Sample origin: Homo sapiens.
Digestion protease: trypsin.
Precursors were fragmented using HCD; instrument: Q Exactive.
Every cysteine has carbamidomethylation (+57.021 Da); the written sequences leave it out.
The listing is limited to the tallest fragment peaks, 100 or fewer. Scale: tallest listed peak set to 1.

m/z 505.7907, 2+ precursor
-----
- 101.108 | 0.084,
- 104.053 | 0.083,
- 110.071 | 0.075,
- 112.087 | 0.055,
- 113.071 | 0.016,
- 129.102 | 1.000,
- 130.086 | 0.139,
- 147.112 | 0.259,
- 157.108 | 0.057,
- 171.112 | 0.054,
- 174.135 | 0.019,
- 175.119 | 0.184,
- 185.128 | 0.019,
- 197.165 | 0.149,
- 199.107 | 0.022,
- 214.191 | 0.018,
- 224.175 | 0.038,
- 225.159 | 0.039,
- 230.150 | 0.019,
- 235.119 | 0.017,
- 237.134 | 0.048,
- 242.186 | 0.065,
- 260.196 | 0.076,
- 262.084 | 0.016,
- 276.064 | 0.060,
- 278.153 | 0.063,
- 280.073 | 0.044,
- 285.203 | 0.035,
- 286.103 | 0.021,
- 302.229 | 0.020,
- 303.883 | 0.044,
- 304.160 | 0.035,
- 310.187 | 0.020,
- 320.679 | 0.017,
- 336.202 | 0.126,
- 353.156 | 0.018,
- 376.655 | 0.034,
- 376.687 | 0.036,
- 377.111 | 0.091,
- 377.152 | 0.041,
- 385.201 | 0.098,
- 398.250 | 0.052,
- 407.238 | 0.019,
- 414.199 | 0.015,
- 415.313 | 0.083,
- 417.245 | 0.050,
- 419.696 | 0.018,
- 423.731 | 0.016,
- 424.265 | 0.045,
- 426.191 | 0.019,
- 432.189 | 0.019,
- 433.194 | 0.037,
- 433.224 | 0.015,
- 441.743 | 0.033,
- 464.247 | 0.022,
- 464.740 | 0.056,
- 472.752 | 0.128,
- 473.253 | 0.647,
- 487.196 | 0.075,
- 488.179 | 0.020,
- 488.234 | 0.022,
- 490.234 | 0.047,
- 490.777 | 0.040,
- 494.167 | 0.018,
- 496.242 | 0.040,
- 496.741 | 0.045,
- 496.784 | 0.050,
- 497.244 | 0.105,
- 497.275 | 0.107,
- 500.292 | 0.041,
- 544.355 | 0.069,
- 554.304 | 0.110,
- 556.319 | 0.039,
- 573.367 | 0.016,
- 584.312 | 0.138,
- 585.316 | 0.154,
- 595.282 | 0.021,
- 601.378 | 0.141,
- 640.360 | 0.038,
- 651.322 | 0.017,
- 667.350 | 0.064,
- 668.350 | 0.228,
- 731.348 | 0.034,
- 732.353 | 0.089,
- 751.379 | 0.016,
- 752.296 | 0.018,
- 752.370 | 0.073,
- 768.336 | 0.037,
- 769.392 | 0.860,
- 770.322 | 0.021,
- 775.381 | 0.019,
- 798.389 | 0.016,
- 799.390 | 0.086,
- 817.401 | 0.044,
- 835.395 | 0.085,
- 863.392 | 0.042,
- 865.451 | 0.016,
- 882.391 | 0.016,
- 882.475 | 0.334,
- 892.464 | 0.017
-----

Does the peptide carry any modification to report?
No, none to report.

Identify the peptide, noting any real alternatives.
  KITNHLER - 0.99

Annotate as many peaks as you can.
y6 769.392, y7 882.475, y5 668.350, y1 175.119, y4 554.304, prec-NH3²⁺ 497.275, y6²⁺ 385.201, a1 101.108, Imm-H 110.071, y6-NH3 752.370, b2 242.186, y1-H2O 157.108, Imm-R-NH3 112.087, y3 417.245, prec-H2O²⁺ 496.784, b2-NH3 225.159, b2-H2O 224.175, y6-NH3²⁺ 376.687, y2 304.160, y7²⁺ 441.743, int(TNH) 353.156, a2 214.191, y5-NH3 651.322, y6-H2O 751.379, y7-NH3 865.451

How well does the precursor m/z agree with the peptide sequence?
Theory gives m/z 505.7907; the error is then 0.0 ppm.

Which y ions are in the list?
y1, y2, y3, y4, y5, y6 and y7.

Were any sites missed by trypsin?
Count: 1. Location: after K1.

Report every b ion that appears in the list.
b2.